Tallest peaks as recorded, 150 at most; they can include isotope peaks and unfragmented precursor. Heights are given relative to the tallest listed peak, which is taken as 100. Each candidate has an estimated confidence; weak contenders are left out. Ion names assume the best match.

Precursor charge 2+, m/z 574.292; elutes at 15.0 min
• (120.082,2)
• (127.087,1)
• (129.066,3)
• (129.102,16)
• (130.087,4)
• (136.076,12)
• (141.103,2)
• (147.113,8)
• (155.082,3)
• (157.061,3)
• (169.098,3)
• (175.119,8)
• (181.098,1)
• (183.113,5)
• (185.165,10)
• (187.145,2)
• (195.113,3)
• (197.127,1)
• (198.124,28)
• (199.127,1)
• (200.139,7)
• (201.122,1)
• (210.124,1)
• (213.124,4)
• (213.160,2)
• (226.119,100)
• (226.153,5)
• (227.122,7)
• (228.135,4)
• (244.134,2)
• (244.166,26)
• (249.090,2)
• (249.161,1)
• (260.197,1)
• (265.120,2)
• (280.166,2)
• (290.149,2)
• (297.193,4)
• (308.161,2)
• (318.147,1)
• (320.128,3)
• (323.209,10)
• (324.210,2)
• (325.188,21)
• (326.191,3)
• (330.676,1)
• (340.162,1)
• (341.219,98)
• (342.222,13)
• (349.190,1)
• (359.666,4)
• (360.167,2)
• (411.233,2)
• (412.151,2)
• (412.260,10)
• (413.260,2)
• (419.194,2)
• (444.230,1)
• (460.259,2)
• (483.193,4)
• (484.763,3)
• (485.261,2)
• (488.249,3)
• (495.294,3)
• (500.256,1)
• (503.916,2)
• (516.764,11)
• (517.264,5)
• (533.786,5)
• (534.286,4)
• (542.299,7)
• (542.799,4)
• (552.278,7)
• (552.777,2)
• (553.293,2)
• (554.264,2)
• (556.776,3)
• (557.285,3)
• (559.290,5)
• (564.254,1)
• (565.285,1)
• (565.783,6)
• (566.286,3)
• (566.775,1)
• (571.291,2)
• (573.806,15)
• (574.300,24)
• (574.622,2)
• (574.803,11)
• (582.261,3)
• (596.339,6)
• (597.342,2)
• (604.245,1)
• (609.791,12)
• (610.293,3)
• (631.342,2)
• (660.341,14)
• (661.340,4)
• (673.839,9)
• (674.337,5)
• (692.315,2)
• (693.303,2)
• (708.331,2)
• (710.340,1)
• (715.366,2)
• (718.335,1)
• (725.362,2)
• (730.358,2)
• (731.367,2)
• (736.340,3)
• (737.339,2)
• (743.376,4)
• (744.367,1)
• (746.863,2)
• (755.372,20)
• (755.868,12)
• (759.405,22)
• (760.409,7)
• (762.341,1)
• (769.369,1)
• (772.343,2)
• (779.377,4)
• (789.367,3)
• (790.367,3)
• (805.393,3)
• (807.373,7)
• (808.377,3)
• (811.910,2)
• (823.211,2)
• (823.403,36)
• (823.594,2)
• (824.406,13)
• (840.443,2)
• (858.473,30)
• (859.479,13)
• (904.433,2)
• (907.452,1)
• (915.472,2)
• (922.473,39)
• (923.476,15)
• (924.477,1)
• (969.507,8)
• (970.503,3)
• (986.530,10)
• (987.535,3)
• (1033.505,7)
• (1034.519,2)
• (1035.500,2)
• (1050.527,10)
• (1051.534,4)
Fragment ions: 129.102: y1-H2O, 130.087: y1-NH3, 136.076: Imm-Y, 141.103: int(AP-CO), 147.113: y1, 169.098: int(AP), 195.113: int(PP), 198.124: a2, 199.127: a2 13C, 200.139: int(QV-CO), 226.119: b2, 227.122: b2 13C, 228.135: int(QV), 244.166: y2, 249.090: int(TM(+15.99)), 265.120: int(YT), 297.193: a3, 308.161: b3-NH3, 320.128: int(TM(+15.99)A), 323.209: y3-H2O, 324.210: y3-H2O 13C, 325.188: b3, 326.191: b3 13C, 330.676: y6++, 341.219: y3, 342.222: y3 13C, 412.260: y4, 413.260: y4 13C, 460.259: a4, 483.193: int(YTM(+15.99)A), 488.249: b4, 495.294: y5-CH4SO, 516.764: y9-H2O++, 517.264: y9-H2O++ 13C, 542.299: prec-CH4SO++, 542.799: prec-CH4SO++ 13C, 559.290: y5, 565.285: prec-H2O++, 565.783: prec-NH3++, 566.286: prec-NH3++ 13C, 571.291: b5-H2O, 574.300: prec++, 574.803: prec++ 13C, 596.339: y6-CH4SO, 597.342: y6-CH4SO 13C, 660.341: y6, 661.340: y6 13C, 736.340: b6, 737.339: b6 13C, 743.376: b7-CH4SO, 759.405: y7-CH4SO, 760.409: y7-CH4SO 13C, 779.377: a7, 789.367: b7-H2O, 805.393: y7-H2O, 807.373: b7, 808.377: b7 13C, 823.403: y7, 824.406: y7 13C, 858.473: y8-CH4SO, 859.479: y8-CH4SO 13C, 904.433: b8, 922.473: y8, 923.476: y8 13C, 924.477: y8 13C2, 986.530: y9-CH4SO, 987.535: y9-CH4SO 13C, 1033.505: y9-NH3, 1050.527: y9, 1051.534: y9 13C
Proposed sequence: PQVYTM(+15.99)APPK
Chance of being right: 90%
Other possibilities: none in contention
Calculated mass: 1146.5743 Da
Bond coverage: 9 of 9
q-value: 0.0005
Specificity: one end was not made by the enzyme
Order taken from the database: none

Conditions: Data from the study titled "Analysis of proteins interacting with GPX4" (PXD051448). The sample material stems from Homo sapiens. Recorded for this sample: strain: A375; material: cell lysate; genotype: overexpression of Flag-GPX4; extract: anti-Flag immunoprecipitation. The protease used was trypsin. Precursors were fragmented using HCD; instrument: LTQ Orbitrap.